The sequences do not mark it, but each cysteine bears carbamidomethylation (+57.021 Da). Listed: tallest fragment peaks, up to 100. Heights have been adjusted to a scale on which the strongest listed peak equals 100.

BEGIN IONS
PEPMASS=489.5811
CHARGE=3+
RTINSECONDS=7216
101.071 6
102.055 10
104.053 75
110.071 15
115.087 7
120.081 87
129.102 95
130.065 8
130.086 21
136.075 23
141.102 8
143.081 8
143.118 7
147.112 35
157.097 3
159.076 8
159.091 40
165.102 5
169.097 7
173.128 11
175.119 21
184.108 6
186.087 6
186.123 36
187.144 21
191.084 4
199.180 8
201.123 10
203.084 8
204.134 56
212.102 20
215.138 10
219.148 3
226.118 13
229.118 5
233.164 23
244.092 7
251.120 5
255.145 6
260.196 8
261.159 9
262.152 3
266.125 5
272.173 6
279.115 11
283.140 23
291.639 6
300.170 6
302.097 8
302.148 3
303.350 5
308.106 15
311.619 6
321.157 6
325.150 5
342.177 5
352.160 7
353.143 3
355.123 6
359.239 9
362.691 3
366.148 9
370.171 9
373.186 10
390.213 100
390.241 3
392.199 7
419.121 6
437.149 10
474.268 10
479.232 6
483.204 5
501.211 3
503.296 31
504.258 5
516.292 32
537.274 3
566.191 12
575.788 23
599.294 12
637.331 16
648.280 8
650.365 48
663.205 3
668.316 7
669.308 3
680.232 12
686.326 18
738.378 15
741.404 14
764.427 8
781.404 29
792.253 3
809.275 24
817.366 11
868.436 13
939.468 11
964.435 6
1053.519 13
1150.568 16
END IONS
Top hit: MGKPNASMFIWGK (99%)
Monoisotopic mass: 1465.7210 Da
Intensity explained: 65%
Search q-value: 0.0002
Observed mass: 1465.721 Da
Residues the ladder does not order: M1-K3
Annotated peaks: 104.05: immonium M; 120.08: immonium F; 129.10: y_1-H2O; 130.09: y_1-NH3; 147.11: y_1; 159.08: int. AS; 159.09: immonium W; 184.11: int. PN-CO; 186.09: int. NA; 186.12: y_2-H2O; 204.13: y_2; 212.10: int. PN; 233.16: int. FI-CO; 251.12: int. MF-CO; 261.16: int. FI; 272.17: int. IW-CO; 279.12: int. MF; 283.14: int. PNA; 291.64: b_6-NH3++; 300.17: int. IW; 366.15: int. SMF; 370.17: int. PNAS; 373.19: y_3-NH3; 390.21: y_3; 392.20: int. MFI; 479.23: int. SMFI; 501.21: int. PNASM; 503.30: y_4; 504.26: int. FIWG; 575.79: y_10++; 599.29: b_6; 648.28: int. PNASMF; 650.37: y_5; 668.32: b_7-H2O; 686.33: b_7; 781.40: y_6; 817.37: b_8; 868.44: y_7; 939.47: y_8; 964.44: b_9; 1053.52: y_9; 1150.57: y_10

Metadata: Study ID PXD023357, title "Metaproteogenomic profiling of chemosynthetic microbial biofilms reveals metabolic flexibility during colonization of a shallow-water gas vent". Recorded for this sample: organism: microbial mat metagenome (Epsilon- and Gammaproteobacteria); material: filamentous microbial biofilm; setting: shallow-water marine gas vent, about 3 m depth; extract: total protein, Laemmli buffer and urea, in-gel trypsin digest; method: label-free nanoLC-MS/MS, C18, Q Exactive HF, data-dependent acquisition. Protein cleavage by trypsin.